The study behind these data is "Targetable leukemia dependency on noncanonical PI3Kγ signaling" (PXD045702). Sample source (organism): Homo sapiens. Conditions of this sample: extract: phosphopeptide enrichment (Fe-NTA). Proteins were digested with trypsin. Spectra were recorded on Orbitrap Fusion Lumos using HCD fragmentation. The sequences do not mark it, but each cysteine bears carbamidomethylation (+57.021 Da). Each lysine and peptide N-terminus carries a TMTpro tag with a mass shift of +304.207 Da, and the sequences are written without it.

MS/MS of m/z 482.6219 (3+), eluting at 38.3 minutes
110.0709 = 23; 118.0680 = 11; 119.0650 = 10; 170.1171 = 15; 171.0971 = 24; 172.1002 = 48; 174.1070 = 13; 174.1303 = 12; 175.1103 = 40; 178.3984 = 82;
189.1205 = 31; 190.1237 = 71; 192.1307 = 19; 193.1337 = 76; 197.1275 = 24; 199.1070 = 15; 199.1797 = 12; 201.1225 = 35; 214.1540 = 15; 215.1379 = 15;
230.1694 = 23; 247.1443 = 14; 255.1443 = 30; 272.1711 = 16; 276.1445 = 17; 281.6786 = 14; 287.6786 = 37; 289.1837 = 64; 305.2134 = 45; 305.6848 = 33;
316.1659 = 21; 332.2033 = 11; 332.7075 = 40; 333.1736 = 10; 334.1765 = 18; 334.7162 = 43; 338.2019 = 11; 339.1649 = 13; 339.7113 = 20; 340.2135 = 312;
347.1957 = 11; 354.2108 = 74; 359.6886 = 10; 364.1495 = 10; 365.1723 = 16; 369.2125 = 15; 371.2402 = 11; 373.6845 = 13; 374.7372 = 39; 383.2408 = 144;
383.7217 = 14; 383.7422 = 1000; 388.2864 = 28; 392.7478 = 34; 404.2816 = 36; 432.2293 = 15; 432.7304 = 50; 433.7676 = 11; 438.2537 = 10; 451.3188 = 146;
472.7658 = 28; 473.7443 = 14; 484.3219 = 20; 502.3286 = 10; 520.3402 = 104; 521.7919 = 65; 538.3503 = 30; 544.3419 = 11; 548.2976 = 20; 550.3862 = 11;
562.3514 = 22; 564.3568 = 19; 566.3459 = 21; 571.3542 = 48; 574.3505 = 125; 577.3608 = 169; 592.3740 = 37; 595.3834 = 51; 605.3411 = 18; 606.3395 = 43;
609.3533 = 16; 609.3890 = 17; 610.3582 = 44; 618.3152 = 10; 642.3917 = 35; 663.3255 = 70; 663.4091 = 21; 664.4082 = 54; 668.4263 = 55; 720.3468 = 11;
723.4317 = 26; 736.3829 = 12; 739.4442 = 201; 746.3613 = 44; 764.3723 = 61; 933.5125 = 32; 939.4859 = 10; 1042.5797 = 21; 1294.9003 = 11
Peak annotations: y2 = 272.1711, y3 = 371.2402, y4 = 484.3219, y5 = 571.3542, y6 = 642.3917, y7 = 739.4442, y10 = 1042.5797, y10++ = 521.7919, b1 = 404.2816, b3 = 610.3582, b3++ = 305.6848, b4++ = 354.2108, b6++ = 438.2537, y2-NH3 = 255.1443, b7-H2O++ = 472.7658, parent++ = 723.4317, Imm-H = 110.0709, whole tag = 305.2134
Peptide: VHS(-18.01)PPASLVPR (0.40)
Precursor neutral mass: 1444.844 Da